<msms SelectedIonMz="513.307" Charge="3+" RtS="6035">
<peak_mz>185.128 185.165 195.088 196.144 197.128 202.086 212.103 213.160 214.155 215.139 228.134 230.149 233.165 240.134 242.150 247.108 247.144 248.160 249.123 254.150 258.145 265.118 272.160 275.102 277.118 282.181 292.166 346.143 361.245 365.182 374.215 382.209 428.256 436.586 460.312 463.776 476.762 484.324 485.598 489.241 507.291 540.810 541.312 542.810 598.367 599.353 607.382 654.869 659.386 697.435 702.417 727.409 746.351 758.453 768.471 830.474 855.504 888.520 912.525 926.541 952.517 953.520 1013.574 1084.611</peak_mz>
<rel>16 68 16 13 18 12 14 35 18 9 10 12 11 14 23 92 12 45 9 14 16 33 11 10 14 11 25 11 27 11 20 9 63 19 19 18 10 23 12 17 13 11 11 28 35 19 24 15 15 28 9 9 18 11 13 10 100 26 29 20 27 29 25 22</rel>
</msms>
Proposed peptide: VLQLASAPVIRQDK (prob. 99%)
Modified residues: none; Elemental formula: C68H120N20O20; Theoretical neutral mass: 1536.8988 Da; Matched intensity: 34%; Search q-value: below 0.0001; Protein: N-acetylmuramoyl-L-alanine amidase (amiB, Q8KGB4); Protein positions: 84-97; Protein's organism: Chlorobaculum tepidum; Neutral mass: 1536.899 Da; Order not fixed by the main ion series: V1-L2, I10-K14
Peak labels:
659.386: y5
758.453: y6
855.504: y7
428.256: y7(2+)
926.541: y8
463.776: y8(2+)
1013.574: y9
507.291: y9(2+)
1084.611: y10
542.810: y10(2+)
599.353: y11(2+)
213.160: b2
654.869: y12-NH3(2+)
185.165: a2
254.150: internal LAS-H2O
272.160: internal LAS
Another precursor seems to contribute: EYYKPTM(+15.99)FVLTK/3 at m/z 512.60, with y2 248.160, y3 361.245, y4 460.312, y5 607.382, y8 952.517

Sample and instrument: Origin (species): Chlorobaculum tepidum TLS. Sample details: material: whole cell lysate; time: 40 hours post incubation. Digestion protease: trypsin. Precursors were fragmented using HCD.